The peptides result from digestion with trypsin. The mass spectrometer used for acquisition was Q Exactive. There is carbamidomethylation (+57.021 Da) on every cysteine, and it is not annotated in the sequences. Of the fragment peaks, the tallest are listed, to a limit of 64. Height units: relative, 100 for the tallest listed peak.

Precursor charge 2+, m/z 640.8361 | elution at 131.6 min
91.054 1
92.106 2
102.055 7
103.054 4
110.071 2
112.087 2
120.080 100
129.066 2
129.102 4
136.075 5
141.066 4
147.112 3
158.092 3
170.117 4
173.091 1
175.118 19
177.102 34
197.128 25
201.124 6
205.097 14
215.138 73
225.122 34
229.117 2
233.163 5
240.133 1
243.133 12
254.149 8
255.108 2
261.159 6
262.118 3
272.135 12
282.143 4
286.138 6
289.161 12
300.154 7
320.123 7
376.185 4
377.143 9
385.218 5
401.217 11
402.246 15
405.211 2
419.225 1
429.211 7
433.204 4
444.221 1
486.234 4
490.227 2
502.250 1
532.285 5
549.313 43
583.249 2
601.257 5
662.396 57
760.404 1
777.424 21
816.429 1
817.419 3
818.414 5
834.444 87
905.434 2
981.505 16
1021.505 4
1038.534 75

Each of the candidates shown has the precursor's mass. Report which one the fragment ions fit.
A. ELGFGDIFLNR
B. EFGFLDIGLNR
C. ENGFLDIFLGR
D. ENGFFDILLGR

A: ELGFGDIFLNR. Matched b and y ions stand at 11 for A, 3 for B, 1 for C and 1 for D.

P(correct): 99%
Fragment matches:
a_1	102.06
immonium R-NH3	112.09
immonium F	120.08
y_1-NH3	158.09
y_1	175.12
int. GF-CO	177.10
int. DI-CO	201.12
int. GF	205.10
a_2	215.14
b_2-H2O	225.12
int. DI	229.12
int. IF-CO	233.16
b_2	243.13
int. IF	261.16
int. GFG	262.12
y_2-NH3	272.14
b_3-H2O	282.14
int. GDI	286.14
y_2	289.16
b_3	300.15
int. FGD	320.12
int. DIF	376.19
int. GFGD	377.14
y_3-NH3	385.22
y_3	402.25
b_4-H2O	429.21
int. FGDI	433.20
b_5-H2O	486.23
y_4-NH3	532.29
y_4	549.31
b_6-H2O	601.26
y_5	662.40
y_6-NH3	760.40
y_6	777.42
y_7-H2O	816.43
y_7-NH3	817.42
y_7	834.44
y_8	981.51
y_9-NH3	1021.51
y_9	1038.53